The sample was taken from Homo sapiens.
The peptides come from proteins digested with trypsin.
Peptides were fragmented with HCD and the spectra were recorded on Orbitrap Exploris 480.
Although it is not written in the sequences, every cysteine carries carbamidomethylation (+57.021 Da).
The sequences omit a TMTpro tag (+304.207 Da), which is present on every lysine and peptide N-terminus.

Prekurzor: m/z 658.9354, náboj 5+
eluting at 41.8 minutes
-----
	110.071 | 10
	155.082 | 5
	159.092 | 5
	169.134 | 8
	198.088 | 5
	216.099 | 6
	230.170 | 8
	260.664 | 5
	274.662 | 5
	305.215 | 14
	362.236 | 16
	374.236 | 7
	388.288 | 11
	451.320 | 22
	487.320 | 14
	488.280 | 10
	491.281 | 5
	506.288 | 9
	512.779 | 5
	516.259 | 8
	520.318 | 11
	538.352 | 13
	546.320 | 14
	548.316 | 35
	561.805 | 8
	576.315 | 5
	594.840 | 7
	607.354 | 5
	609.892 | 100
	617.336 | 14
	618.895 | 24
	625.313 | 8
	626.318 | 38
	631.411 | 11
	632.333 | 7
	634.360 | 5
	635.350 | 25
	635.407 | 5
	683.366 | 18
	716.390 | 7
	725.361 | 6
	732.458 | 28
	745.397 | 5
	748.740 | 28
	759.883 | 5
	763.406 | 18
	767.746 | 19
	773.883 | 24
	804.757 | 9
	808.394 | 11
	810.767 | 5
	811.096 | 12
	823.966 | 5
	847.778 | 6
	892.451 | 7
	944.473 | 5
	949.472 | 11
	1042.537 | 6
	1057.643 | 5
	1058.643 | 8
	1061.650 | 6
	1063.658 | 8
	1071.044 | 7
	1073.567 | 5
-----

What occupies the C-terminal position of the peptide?
K, that is, lysine.

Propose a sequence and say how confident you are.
{"GWSQEGPVKS(ph)PAECREEHSK": 0.99}

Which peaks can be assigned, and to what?
451.320 y1; 538.352 y2; 625.313 y7++; 725.361 y9++; 773.883 y10++; 516.259 y10+++; 362.236 b1; 548.316 b2; 635.350 b3; 763.406 b4; 892.451 b5; 949.472 b6; 808.394 y11-H3PO4++; 617.336 b3-H2O; 745.397 b4-H2O; 823.966 b10-H3PO4++; 520.318 a2; 607.354 a3; 110.071 Imm-H; 159.092 Imm-W; 305.215 cleaved tag

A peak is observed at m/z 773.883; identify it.
Peak m/z 773.883 -> y10++: the last 10 residues (PAECREEHSK), charge 2+.